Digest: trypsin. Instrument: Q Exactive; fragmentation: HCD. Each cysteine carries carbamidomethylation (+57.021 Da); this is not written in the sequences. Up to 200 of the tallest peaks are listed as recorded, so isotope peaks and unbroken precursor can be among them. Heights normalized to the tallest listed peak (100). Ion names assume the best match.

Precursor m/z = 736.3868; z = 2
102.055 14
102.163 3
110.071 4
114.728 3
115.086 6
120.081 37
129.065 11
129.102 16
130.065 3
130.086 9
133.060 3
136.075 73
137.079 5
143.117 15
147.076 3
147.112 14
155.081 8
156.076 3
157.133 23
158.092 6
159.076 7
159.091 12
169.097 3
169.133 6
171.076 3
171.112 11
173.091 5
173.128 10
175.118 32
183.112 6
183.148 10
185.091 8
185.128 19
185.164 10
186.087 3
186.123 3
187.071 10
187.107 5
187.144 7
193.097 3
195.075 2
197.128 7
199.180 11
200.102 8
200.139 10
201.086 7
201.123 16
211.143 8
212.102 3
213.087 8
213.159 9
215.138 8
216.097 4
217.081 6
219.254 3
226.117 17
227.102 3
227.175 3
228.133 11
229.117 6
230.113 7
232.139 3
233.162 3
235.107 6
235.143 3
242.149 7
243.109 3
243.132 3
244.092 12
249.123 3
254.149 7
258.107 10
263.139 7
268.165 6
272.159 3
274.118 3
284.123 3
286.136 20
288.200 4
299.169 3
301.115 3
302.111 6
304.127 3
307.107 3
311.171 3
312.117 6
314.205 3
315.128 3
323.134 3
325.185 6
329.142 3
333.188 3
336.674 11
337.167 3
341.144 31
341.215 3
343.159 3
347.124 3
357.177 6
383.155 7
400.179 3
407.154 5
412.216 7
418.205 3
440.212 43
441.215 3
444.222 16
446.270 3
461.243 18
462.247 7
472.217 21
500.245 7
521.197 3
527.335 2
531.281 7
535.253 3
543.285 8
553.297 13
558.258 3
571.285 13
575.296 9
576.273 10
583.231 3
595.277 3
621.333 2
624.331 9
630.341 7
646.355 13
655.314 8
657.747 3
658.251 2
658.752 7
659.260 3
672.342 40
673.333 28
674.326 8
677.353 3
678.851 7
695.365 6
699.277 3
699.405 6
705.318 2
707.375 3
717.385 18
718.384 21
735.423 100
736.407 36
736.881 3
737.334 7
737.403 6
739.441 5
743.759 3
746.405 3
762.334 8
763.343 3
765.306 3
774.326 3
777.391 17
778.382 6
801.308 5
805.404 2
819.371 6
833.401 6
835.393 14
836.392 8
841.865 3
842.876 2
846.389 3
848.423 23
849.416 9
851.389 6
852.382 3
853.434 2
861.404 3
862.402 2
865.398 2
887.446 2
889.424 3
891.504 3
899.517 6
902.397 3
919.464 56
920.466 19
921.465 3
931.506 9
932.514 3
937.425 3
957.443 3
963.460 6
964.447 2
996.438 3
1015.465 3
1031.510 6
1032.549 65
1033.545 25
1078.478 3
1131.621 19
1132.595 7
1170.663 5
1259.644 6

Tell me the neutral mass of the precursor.
The expression (m/z − 1.00728) × 2 evaluates to 1470.759 Da.

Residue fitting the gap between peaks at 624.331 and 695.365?
Gap: 71.034 | Match: alanine (A) | Residue mass: 71.037

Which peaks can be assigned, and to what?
[(102.055, "imm(E)"), (158.092, "y1-17"), (175.118, "y1"), (185.091, "a2"), (195.075, "b2-18"), (213.087, "b2"), (254.149, "int. ASL-18"), (272.159, "int. ASL"), (288.200, "y2"), (323.134, "b3-18"), (325.185, "int. PQV"), (341.144, "b3"), (341.215, "int. QVI"), (412.216, "a4"), (440.212, "b4"), (441.215, "b4+i"), (446.270, "y4"), (553.297, "b5"), (621.333, "y12-18(2+)"), (624.331, "b6"), (630.341, "y12(2+)"), (646.355, "y6"), (677.353, "b7-18"), (695.365, "b7"), (777.391, "y7"), (848.423, "y8"), (919.464, "y9"), (920.466, "y9+i"), (921.465, "y9+2i"), (1032.549, "y10"), (1033.545, "y10+i"), (1131.621, "y11")]

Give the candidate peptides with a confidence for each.
DPQVIAAMAEASLR (confidence 90%)

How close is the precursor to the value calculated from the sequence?
Theoretical m/z = 736.3823, thus error = +6.1 ppm.

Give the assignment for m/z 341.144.
m/z 341.144 corresponds to b3, i.e. the first 3 residues (DPQ), charge 1+.